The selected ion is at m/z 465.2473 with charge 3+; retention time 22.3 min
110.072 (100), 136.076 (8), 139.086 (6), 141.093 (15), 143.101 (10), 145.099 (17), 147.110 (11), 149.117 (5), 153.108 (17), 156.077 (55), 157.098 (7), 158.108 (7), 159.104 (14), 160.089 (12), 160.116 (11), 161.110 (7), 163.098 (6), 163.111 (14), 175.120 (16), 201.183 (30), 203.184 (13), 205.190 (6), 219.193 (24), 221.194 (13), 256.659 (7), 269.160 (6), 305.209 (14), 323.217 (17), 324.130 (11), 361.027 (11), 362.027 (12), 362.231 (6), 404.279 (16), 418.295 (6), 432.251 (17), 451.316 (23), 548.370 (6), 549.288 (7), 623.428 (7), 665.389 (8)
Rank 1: [iTRAQ8plex]-VFNHGEHIH - 0.98
Formula: C56[13C]7H92N19[15N]O16
Theoretical neutral mass: 1392.7205 Da
Precursor error: -0.3 ppm
Explained intensity: 33%
Bonds covered: 4 of 8
Interpreted peaks:
y_1	156.077
y_2	269.160
b_1	404.279
b_3	665.389
int HGE	324.130
H immonium	110.072

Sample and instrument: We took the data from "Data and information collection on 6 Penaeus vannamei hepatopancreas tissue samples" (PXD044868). This sample is of Penaeus vannamei origin. Sample conditions: material: hepatopancreas; treatment: white spot syndrome virus infection; time: 12 h post infection. The enzyme used for digestion was trypsin. The instrument in this experiment was Q Exactive HF.